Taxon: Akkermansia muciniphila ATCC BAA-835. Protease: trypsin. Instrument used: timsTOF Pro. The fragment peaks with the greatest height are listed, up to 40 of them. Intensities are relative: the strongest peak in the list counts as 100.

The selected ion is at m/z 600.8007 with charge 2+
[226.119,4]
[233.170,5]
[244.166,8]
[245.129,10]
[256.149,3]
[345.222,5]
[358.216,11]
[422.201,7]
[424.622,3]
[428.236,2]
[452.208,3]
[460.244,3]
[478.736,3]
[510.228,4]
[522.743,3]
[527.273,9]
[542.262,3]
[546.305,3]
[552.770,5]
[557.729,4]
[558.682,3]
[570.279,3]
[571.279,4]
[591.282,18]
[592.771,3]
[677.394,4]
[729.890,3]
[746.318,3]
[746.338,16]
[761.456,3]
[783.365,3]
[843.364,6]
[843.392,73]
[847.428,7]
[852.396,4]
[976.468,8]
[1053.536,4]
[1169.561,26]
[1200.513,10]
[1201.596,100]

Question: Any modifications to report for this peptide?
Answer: Modifications to report: none.

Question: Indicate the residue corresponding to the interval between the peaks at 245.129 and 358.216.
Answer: They sit 113.087 apart, and that matches leucine or isoleucine (L/I) (residue mass 113.084).

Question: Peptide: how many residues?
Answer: It has 11 residues.

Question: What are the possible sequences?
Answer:
* FPIPGNDDAVR	99%

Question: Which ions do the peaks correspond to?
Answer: 245.129 b2, 345.222 y3, 358.216 b3, 422.201 y8++, 460.244 y4, 478.736 y9++, 527.273 y10++, 746.338 y7, 843.392 y8, 1053.536 y10

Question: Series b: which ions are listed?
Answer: b2 and b3.

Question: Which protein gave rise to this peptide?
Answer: Small ribosomal subunit protein uS2 (rpsB, B2UPX6), residues 198 to 208.